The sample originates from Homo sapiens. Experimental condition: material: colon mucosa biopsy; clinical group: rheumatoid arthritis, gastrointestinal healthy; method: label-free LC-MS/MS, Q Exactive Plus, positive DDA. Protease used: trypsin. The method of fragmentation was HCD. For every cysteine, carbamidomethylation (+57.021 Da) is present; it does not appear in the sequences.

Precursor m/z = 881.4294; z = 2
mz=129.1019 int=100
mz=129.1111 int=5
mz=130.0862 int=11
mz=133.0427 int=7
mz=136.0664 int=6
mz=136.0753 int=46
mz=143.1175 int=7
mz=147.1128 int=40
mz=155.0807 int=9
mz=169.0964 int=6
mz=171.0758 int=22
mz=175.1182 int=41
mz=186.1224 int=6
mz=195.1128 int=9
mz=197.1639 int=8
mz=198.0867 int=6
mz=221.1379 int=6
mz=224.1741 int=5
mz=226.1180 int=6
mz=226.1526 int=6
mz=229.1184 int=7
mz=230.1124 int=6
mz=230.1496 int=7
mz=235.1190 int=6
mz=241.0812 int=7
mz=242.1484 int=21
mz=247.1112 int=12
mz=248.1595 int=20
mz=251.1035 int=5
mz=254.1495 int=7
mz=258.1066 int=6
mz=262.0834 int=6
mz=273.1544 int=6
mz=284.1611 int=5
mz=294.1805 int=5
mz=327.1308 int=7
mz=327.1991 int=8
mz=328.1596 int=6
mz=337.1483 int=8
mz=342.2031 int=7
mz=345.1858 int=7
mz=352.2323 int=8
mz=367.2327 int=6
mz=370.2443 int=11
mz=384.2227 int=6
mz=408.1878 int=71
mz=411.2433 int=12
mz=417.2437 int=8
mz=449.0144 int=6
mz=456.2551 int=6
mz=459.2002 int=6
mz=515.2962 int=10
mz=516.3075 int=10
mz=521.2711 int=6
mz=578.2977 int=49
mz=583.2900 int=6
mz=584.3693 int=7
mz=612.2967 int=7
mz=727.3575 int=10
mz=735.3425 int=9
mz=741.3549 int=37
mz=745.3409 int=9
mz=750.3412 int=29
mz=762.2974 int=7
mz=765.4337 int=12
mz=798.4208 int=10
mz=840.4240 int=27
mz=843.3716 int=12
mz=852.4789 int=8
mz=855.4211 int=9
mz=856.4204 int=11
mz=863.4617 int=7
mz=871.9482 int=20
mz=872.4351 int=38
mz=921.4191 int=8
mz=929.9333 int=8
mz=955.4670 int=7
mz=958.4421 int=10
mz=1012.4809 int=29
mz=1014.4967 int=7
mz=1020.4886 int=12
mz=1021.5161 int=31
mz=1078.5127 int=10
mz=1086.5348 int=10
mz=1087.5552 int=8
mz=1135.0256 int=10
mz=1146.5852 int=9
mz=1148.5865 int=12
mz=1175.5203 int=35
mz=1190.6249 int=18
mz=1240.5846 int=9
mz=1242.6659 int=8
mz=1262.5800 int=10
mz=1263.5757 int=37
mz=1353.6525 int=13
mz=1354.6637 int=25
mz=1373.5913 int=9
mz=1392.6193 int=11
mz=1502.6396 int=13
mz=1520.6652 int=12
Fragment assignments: 129.1019 (y1-H2O+); 130.0862 (y1-NH3+); 133.0427 (immonium C(cam)); 136.0753 (immonium Y); 147.1128 (y1+); 224.1741 (b2-H2O+); 230.1496 (y2-H2O+); 248.1595 (y2+); 352.2323 (b3-H2O+); 370.2443 (b3+); 408.1878 (y3+); 521.2711 (y4+); 578.2977 (y5+); 583.2900 (b10-H2O++); 741.3549 (y6+); 840.4240 (y7+); 921.4191 (b8+); 955.4670 (y8+); 1012.4809 (y9+); 1020.4886 (b9+); 1175.5203 (y10+); 1240.5846 (b11+); 1262.5800 (y11+); 1263.5757 (y11+ isotope); 1353.6525 (b12+); 1354.6637 (b12+ isotope); 1373.5913 (y12-H2O+); 1502.6396 (y13-NH3+)
Match: KIQESYGDVYGICTK at M+1 (prob. 90%)
Modified residues: only the fixed ones
Elemental formula: C77H121N19O26S
Calculated mass: 1759.8451 Da
Matched intensity: 48%
Protein: Plasma membrane calcium-transporting ATPase 1 (ATP2B1, P20020)
Protein positions: 48-62
Precursor neutral mass: 1760.844 Da (M+1 peak)
Stretches of unproven order: K1-Q3